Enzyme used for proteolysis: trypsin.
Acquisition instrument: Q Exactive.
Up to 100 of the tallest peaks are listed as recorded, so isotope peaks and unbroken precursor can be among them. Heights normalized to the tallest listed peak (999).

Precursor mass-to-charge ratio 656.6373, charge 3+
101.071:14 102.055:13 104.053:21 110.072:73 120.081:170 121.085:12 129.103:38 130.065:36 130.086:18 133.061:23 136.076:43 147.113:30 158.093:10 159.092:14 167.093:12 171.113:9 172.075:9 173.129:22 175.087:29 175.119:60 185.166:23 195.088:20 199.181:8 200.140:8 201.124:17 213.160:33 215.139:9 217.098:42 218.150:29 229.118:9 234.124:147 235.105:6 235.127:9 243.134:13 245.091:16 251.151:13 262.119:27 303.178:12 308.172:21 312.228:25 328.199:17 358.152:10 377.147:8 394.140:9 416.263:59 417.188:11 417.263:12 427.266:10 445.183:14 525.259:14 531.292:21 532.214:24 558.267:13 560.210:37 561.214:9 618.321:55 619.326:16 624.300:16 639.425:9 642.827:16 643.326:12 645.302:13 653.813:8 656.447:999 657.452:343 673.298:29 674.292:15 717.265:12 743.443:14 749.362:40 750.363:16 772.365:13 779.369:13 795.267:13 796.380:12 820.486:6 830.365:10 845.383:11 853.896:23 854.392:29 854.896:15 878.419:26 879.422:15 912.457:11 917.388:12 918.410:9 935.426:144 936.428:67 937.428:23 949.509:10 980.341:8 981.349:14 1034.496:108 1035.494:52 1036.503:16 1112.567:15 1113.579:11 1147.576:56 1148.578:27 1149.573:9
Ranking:
* NFDSYGHLVGEMSDLQR, probability 0.99
Formula: C84H126N24O29S
Monoisotopic mass: 1966.8843 Da
Precursor error: +2.9 ppm
Explained intensity: 44%
Measured neutral mass: 1966.890 Da
Assigned peaks: 101.071 [imm(Q)], 102.055 [imm(E)], 104.053 [imm(M)], 110.072 [imm(H)], 120.081 [imm(F)], 121.085 [imm(F) M+1], 136.076 [imm(Y)], 158.093 [y1-NH3], 167.093 [internal GH-CO], 175.119 [y1], 185.166 [internal LV-CO], 195.088 [internal GH], 201.124 [internal DL-CO], 213.160 [internal LV], 229.118 [internal DL], 234.124 [a2], 235.127 [a2 M+1], 245.091 [b2-NH3], 251.151 [internal HL], 262.119 [b2], 303.178 [y2], 308.172 [internal GHL], 358.152 [internal YGH], 377.147 [b3], 416.263 [y3], 417.263 [y3 M+1], 445.183 [internal SYGH], 531.292 [y4], 618.321 [y5], 619.326 [y5 M+1], 642.827 [y11^2], 643.326 [y11^2 M+1], 749.362 [y6], 750.363 [y6 M+1], 796.380 [y14^2], 845.383 [y15-NH3^2], 853.896 [y15^2], 854.392 [y15^2 M+1], 854.896 [y15^2 M+2], 917.388 [b8-NH3], 935.426 [y8], 936.428 [y8 M+1], 937.428 [y8 M+2], 1034.496 [y9], 1035.494 [y9 M+1], 1036.503 [y9 M+2], 1147.576 [y10], 1148.578 [y10 M+1], 1149.573 [y10 M+2]